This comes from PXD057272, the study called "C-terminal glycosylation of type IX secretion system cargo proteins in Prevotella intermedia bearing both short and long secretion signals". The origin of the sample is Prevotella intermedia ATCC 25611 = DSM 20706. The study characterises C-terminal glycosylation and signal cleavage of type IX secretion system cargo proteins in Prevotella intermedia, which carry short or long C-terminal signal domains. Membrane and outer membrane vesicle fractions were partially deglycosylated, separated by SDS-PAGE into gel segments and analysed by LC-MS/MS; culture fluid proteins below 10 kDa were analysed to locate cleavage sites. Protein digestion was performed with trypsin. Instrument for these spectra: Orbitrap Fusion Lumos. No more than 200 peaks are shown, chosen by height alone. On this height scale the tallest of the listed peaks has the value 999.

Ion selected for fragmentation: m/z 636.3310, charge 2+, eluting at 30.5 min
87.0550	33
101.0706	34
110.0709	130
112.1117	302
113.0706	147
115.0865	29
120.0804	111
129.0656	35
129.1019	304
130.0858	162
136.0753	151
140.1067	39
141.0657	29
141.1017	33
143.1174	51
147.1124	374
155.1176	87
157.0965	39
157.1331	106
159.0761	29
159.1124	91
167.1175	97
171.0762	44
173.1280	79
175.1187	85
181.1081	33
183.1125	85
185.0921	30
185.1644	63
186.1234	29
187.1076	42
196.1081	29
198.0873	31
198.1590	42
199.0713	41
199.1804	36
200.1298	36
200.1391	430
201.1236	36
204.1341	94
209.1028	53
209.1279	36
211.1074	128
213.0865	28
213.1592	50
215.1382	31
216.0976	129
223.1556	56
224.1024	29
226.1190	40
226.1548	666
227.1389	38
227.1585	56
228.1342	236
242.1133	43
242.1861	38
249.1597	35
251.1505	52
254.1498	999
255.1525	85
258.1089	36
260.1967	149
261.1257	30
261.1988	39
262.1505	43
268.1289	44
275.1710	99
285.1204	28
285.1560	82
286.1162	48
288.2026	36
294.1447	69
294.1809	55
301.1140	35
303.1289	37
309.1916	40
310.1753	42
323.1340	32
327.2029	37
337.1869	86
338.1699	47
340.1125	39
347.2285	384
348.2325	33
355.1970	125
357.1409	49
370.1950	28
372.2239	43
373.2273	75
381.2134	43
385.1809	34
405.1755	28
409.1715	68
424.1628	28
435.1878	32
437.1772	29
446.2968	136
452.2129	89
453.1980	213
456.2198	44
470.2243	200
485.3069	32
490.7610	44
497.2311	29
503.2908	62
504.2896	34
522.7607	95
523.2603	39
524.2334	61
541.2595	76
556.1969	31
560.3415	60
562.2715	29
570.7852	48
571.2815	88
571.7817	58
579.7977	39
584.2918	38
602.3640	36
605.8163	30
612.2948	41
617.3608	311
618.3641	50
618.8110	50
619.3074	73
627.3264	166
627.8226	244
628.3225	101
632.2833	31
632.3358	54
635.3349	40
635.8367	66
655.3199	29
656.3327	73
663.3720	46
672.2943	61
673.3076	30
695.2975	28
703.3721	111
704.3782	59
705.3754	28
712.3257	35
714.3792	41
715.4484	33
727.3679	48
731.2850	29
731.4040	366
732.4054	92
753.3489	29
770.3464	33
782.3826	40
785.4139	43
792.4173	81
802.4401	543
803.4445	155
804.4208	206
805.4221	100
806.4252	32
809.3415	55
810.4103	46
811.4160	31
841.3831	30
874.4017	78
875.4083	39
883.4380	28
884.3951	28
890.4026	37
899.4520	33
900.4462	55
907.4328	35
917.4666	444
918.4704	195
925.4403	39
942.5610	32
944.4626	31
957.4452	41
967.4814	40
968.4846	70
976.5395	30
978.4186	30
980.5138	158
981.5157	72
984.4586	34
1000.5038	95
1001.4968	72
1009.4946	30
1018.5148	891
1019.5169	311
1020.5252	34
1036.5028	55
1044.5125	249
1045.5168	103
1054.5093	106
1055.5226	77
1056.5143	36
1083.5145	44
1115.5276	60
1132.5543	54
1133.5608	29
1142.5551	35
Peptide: [+26.0157]-LNTDANGNVSIK - 85%
Theoretical neutral mass: 1270.6517 Da
Intensity explained: 55%
Bonds covered: 11 of 11
Order not fixed by the main ion series: none
What each peak is: 147.1124 = y1, 260.1967 = y2, 347.2285 = y3, 446.2968 = y4, 560.3415 = y5, 617.3608 = y6, 731.4040 = y7, 802.4401 = y8, 917.4666 = y9, 1018.5148 = y10, 1132.5543 = y11, 140.1067 = b1, 254.1498 = b2, 355.1970 = b3, 470.2243 = b4, 541.2595 = b5, 712.3257 = b7, 925.4403 = b9, 129.1019 = y1-H2O, 130.0858 = y1-NH3, 242.1861 = y2-H2O, 714.3792 = y7-NH3, 785.4139 = y8-NH3, 899.4520 = y9-H2O, 900.4462 = y9-NH3, 1000.5038 = y10-H2O, 1115.5276 = y11-NH3, 337.1869 = b3-H2O, 338.1699 = b3-NH3, 452.2129 = b4-H2O, 453.1980 = b4-NH3, 524.2334 = b5-NH3, 695.2975 = b7-NH3, 809.3415 = b8-NH3, 907.4328 = b9-H2O, 112.1117 = a1, 226.1548 = a2, 327.2029 = a3, 627.3264 = prec-H2O++, 627.8226 = prec-NH3++, 159.1124 = VS-CO internal, 173.1280 = SI-CO internal, 183.1125 = SI-H2O internal, 187.1076 = VS internal, 198.0873 = NT-H2O internal, 201.1236 = SI internal, 216.0976 = NT internal, 286.1162 = NGN internal, 301.1140 = DAN internal, 385.1809 = NGNV internal, 87.0550 = Imm-N, 227.1585 = a2 isotope, 255.1525 = b2 isotope, 261.1988 = y2 isotope, 348.2325 = y3 isotope, 618.3641 = y6 isotope, 628.3225 = prec-NH3++ isotope, 732.4054 = y7 isotope, 803.4445 = y8 isotope, 918.4704 = y9 isotope, 1019.5169 = y10 isotope, 1020.5252 = y10 2nd isotope, 1133.5608 = y11 isotope